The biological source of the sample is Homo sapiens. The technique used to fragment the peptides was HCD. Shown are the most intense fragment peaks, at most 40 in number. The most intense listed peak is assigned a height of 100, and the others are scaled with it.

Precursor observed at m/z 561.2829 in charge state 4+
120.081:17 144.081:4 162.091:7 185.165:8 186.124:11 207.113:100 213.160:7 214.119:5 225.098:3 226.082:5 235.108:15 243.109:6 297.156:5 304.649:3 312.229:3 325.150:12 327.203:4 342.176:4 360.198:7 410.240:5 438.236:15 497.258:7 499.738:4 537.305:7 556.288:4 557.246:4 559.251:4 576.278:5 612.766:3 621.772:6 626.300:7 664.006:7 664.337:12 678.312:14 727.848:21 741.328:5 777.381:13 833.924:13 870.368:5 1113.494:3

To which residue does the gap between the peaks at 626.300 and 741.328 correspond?
Taking the difference yields 115.028, in agreement with aspartate (D), residue mass 115.027.

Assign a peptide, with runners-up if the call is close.
SFQNVLVVLEDKEDEHNAR
Certainty: confident

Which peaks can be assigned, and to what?
- a2, 207.113
- y12²⁺, 727.848
- imm(F), 120.081
- b2, 235.108
- y11²⁺, 678.312
- y13²⁺, 777.381
- y14²⁺, 833.924
- int. NV-CO, 186.124
- int. VL-CO, 185.165
- y5, 626.300
- int. VL, 213.160
- y4, 497.258
- y3, 360.198
- y10²⁺, 621.772
- int. QN, 243.109
- y7, 870.368
- int. NV, 214.119
- y6, 741.328
- b5, 576.278
- int. QNV, 342.176
- int. NVL, 327.203
- y8²⁺, 499.738
- y9²⁺, 557.246
- b5-NH3, 559.251
- y14³⁺, 556.288
- y5-H2O²⁺, 304.649
- y10-H2O²⁺, 612.766
- y9, 1113.494
- int. VLV, 312.229

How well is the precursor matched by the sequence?
Theoretical m/z 561.2829; mass error 0.0 ppm.

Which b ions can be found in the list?
b2 and b5.

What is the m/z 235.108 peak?
The signal at m/z 235.108 is annotated b2: the first 2 residues (SF), charge 1+.

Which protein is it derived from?
KN motif and ankyrin repeat domain-containing protein 4 (KANK4, Q5T7N3), residues 253 to 271.